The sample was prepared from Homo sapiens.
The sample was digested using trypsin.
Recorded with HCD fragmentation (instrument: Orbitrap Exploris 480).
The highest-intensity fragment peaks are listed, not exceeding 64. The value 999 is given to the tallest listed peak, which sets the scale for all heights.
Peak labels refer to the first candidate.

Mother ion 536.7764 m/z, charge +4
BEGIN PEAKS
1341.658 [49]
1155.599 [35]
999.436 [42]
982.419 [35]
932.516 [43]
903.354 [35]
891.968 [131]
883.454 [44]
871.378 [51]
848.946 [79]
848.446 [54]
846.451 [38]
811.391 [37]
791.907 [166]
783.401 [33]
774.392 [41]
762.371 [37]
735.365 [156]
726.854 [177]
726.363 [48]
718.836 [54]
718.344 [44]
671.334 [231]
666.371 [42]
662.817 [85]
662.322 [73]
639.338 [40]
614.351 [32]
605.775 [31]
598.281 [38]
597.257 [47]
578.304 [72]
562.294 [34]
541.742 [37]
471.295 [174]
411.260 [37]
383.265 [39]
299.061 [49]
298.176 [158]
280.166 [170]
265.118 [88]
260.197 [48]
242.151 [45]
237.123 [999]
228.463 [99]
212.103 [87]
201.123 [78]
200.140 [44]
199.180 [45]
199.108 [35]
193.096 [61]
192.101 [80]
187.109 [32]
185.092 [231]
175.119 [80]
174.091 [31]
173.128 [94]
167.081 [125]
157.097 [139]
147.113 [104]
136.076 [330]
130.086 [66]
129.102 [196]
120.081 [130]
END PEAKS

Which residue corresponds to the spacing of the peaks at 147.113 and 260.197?
The distance between the peaks is 113.084, which fits the residue mass of leucine or isoleucine (L/I), 113.084.

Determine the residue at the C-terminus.
Lysine, written K.

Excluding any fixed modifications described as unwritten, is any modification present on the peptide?
None to report.

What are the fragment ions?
[(147.113, "y1 +K"), (260.197, "y2 +I"), (471.295, "y4 +PN"), (1155.599, "y9"), (578.304, "y9++"), (1341.658, "y11 +GE"), (671.334, "y11++"), (735.365, "y12++ +Q"), (791.907, "y13++ +L"), (848.446, "y14++ +L"), (891.968, "y15++ +S"), (265.118, "b2 +TY"), (562.294, "b5 +PSL"), (129.102, "y1-H2O"), (130.086, "y1-NH3"), (662.322, "y11-H2O++"), (662.817, "y11-NH3++"), (726.363, "y12-H2O++"), (726.854, "y12-NH3++"), (783.401, "y13-NH3++"), (883.454, "y15-NH3++"), (237.123, "a2"), (157.097, "internal PS-CO"), (167.081, "internal PS-H2O"), (173.128, "internal SL-CO"), (185.092, "internal PS"), (201.123, "internal SL"), (212.103, "internal PN"), (242.151, "internal LQ"), (280.166, "internal PSL-H2O"), (298.176, "internal PSL"), (411.260, "internal PSLL"), (136.076, "Imm-Y"), (848.946, "y14++ M+1")]

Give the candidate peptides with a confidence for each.
* TYPSLLQGEYNNRHPNIK (99%)

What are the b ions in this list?
b2 and b5.

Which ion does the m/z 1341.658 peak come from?
That peak, m/z 1341.658, is y11: the last 11 residues (GEYNNRHPNIK), charge 1+.

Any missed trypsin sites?
The count is 1, after R13.

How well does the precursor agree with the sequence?
Theory gives m/z 536.7775; the error is then -2.1 ppm.